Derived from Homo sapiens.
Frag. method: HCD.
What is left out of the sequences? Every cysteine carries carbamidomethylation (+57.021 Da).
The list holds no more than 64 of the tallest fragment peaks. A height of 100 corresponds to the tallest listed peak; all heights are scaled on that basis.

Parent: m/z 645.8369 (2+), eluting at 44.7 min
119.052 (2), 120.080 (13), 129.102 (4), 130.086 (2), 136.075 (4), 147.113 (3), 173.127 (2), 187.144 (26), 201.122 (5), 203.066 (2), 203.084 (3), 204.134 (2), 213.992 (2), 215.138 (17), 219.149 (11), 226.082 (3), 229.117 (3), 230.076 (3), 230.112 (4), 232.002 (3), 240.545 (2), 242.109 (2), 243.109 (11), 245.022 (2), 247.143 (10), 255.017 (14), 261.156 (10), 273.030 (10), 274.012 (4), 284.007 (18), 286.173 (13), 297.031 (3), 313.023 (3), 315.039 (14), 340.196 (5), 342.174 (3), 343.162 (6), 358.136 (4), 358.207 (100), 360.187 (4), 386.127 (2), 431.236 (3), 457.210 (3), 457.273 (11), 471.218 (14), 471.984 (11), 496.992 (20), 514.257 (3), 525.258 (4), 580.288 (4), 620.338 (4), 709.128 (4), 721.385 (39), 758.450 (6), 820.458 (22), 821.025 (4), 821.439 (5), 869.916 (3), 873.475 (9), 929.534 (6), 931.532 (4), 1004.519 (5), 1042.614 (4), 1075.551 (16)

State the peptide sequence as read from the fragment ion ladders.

Charge 2+ and m/z 645.8369 put the neutral mass of the precursor at 1289.659 Da.

The y ladder begins at 19.018 (water plus a proton) and is read from the C-terminus:
y1 147.113: +128.095 = K
y2 204.134: +57.021 = G
y3 261.156: +57.022 = G
y4 358.207: +97.051 = P
y5 457.273: +99.066 = V
y6 620.338: +163.065 = Y
y7 721.385: +101.047 = T
y8 820.458: +99.073 = V
Gap from the last y ion to MH+: 470.21 = residues not identified by this step

In the b series, reading runs from the N-terminus and begins at a proton (1.007):
b2 229.117: +228.110 = a gap that may be D + L/I, or E + V, or M + P (this step gives no order)
b3 343.162: +114.045 = N
b4 471.218: +128.056 = Q

What the steps support is <228.110>NQVTYVPGGK; they leave the rest open.

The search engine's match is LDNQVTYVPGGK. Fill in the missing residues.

LD accounts for the 228.110 gap (calc. 228.111).
Calculated mass 1289.662 Da; observed 1289.659 Da.

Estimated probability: 99%
Assignments: 129.102 is y1-H2O; 130.086 is y1-NH3; 136.075 is imm. Y; 147.113 is y1; 201.122 is a2; 204.134 is y2; 229.117 is b2; 230.076 is DN internal; 243.109 is NQ internal; 261.156 is y3; 340.196 is y4-H2O; 342.174 is NQV internal; 343.162 is b3; 358.136 is DNQ internal; 358.207 is y4; 457.273 is y5; 471.218 is b4; 580.288 is y11-H2O 2+; 620.338 is y6; 721.385 is y7; 820.458 is y8